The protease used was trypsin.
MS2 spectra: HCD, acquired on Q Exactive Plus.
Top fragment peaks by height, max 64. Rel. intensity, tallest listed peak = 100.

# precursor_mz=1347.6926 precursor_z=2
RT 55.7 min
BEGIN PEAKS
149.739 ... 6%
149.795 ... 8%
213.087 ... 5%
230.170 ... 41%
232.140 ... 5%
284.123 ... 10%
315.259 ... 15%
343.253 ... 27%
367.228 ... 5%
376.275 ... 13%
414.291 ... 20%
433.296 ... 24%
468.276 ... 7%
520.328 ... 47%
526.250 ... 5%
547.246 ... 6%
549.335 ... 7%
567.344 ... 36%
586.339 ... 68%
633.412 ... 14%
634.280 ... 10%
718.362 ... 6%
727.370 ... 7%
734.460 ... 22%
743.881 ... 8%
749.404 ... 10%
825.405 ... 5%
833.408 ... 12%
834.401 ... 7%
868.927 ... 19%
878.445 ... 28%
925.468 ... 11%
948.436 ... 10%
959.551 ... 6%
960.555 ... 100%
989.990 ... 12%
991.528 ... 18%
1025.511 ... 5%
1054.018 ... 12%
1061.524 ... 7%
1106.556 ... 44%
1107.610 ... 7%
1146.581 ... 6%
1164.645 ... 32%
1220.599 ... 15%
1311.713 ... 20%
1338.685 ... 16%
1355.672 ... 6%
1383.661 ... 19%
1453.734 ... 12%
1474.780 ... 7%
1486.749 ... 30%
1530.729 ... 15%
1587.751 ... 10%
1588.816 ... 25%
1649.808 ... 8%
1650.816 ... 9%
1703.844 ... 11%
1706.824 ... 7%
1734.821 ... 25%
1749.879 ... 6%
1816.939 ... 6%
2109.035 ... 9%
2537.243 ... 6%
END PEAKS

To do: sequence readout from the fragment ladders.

With m/z 1347.6926 and charge 2+, the precursor has a neutral mass of 2693.371 Da.

y ladder, read from the C-terminal end, beginning with water plus a proton (19.018):
y1 376.275: +357.257 = K(+229.16)
y2 433.296: +57.021 = G
y3 520.328: +87.032 = S
y4 633.412: +113.084 = L/I
y5 734.460: +101.048 = T
y7 960.555: +226.095 = maybe E + P; order not shown
y9 1164.645: +204.090 = maybe F + G; order not shown
y10 1311.713: +147.068 = F
y11 1474.780: +163.067 = Y
y12 1588.816: +114.036 = N
y13 1703.844: +115.028 = D
y14 1816.939: +113.095 = L/I
y16 2109.035: +292.096 = maybe E + Y; order not shown
Interval from the last y ion to the full peptide (MH+): 585.34 = an unresolved gap

b ladder as read from the N-terminus, with a proton (1.007) as the base:
b1 343.253: +342.246 = L/I with the terminal +229.16
b2 414.291: +71.038 = A
b4 586.339: +172.048 = maybe D + G; order not shown
b5 749.404: +163.065 = Y
b6 878.445: +129.041 = E
b7 991.528: +113.083 = L/I
b8 1106.556: +115.028 = D
b9 1220.599: +114.043 = N
b10 1383.661: +163.062 = Y
b11 1530.729: +147.068 = F
b12 1587.751: +57.022 = G
b13 1734.821: +147.070 = F

That gives (tmt)-LA{172.048}YELDNYFGF{226.095}TLSGK(tmt); these steps do not settle the rest. L stands for leucine or isoleucine, which have the same mass.

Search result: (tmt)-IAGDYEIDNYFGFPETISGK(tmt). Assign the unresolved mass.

The gap of 172.048 is GD, calculated 172.048.
The gap of 226.095 is PE, calculated 226.095.
Calculated mass 2693.363 Da; observed 2693.371 Da.

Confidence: 99%
Peak identities:
- intact tag, 230.170
- a1, 315.259
- b1, 343.253
- y1, 376.275
- b2, 414.291
- y2, 433.296
- y3, 520.328
- b4, 586.339
- y4, 633.412
- y5, 734.460
- b5, 749.404
- b6, 878.445
- y7, 960.555
- b7, 991.528
- b8, 1106.556
- y9, 1164.645
- b9, 1220.599
- y10, 1311.713
- precursor-H2O²⁺, 1338.685
- a10, 1355.672
- b10, 1383.661
- y11, 1474.780
- b11, 1530.729
- b12, 1587.751
- y12, 1588.816
- y13, 1703.844
- a13, 1706.824
- b13, 1734.821
- y14, 1816.939
- y16, 2109.035